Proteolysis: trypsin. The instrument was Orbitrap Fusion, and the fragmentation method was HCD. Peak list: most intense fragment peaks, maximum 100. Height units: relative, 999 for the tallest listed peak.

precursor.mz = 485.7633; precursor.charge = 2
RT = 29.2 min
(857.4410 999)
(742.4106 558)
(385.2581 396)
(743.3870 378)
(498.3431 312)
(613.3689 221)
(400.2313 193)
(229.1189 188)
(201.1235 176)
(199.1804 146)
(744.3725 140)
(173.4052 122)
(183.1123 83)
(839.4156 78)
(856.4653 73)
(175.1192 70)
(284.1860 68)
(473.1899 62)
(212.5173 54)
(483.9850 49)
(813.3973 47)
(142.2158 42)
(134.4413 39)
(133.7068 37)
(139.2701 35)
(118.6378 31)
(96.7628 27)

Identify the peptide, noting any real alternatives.
* IN(+0.98)EDIPLR 0.99

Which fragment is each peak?
175.1192: y1
201.1235: a2
229.1189: b2
385.2581: y3
473.1899: b4
498.3431: y4
613.3689: y5
742.4106: y6
857.4410: y7

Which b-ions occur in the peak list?
b2 and b4.

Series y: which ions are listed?
y1, y3, y4, y5, y6 and y7.